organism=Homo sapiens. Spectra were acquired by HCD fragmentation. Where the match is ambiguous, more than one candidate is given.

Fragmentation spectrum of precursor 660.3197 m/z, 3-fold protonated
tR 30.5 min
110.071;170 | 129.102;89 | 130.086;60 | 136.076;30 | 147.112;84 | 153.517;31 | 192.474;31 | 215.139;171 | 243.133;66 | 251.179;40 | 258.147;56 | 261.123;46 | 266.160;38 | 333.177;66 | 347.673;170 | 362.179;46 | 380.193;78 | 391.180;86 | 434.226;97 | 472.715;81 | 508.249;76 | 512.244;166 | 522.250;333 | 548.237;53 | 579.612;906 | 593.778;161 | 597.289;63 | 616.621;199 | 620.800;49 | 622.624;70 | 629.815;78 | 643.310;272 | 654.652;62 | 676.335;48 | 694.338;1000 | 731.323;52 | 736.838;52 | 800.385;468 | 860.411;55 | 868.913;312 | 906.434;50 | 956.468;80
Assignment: LEHKDREDYVPYTGEK
Probability: 0.99
Competing matches: none
Modifications: none
Calculated monoisotopic mass: 1977.9432 Da
Intensity explained: 80%
Bond coverage: 10 of 15
Protein's organism: Homo sapiens
Precursor neutral mass: 1977.937 Da
Stretches of unproven order: K4-D8, G14-E15
Fragment annotation: {"147.112": "y1+ +K", "333.177": "y3+ +GE", "434.226": "y4+ +T", "597.289": "y5+ +Y", "694.338": "y6+ +P", "347.673": "y6++", "956.468": "y8+ +YV", "800.385": "y13++", "868.913": "y14++ +H", "579.612": "y14+++", "622.624": "y15+++ +E", "243.133": "b2+ +LE", "380.193": "b3+ +H", "512.244": "b8++", "593.778": "b9++ +Y", "643.310": "b10++ +V", "129.102": "y1-H2O+", "130.086": "y1-NH3+", "258.147": "y2-H2O+", "676.335": "y6-H2O+", "362.179": "b3-H2O+", "215.139": "a2+", "654.652": "p-NH3+++", "261.123": "int(PY)", "266.160": "int(HK)", "548.237": "int(PYTGE)", "110.071": "imm. H", "136.076": "imm. Y"}